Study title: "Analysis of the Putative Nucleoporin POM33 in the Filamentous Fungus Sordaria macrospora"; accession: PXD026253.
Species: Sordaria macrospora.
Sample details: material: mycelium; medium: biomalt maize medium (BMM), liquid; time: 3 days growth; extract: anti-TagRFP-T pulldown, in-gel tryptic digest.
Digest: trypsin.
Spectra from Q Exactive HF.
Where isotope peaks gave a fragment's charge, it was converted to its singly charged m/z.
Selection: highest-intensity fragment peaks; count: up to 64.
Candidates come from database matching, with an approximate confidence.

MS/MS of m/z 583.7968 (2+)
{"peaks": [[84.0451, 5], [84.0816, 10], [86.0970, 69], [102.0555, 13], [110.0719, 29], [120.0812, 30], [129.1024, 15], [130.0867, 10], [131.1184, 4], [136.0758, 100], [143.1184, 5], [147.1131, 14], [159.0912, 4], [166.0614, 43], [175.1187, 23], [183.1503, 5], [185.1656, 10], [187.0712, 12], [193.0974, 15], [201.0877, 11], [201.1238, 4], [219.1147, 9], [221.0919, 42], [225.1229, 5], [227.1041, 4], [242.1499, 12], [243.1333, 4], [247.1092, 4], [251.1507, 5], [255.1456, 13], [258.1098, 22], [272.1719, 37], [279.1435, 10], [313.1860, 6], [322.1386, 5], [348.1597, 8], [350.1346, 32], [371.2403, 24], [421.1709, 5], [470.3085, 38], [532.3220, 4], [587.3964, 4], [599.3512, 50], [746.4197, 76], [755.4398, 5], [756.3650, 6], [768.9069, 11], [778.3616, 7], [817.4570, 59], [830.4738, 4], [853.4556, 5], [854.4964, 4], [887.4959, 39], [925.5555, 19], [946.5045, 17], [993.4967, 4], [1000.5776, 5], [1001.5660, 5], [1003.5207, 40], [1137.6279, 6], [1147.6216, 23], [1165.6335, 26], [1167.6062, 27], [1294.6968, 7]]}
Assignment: YGEAFEVVPR
Assignment confidence: 0.99
Chemical formula: C54H79N13O16; Precursor error: +1.9 ppm; Explained intensity: 58%; Cleavages seen: 9 of 9; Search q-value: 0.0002; Species: Sordaria macrospora
Identified fragments: 136.0758 -> immonium Y | 746.4197 -> y6 | 817.4570 -> y7 | 599.3512 -> y5 | 221.0919 -> b2 | 1003.5207 -> y9 | 470.3085 -> y4 | 272.1719 -> y2 | 350.1346 -> b3 | 120.0812 -> immonium F | 371.2403 -> y3 | 175.1187 -> y1 | 258.1098 -> GEA internal | 946.5045 -> y8 | 193.0974 -> a2 | 102.0555 -> immonium E | 255.1456 -> y2-NH3 | 187.0712 -> GE internal | 201.0877 -> EA internal | 219.1147 -> AF internal | 84.0451 -> immonium E-H2O | 322.1386 -> a3 | 421.1709 -> b4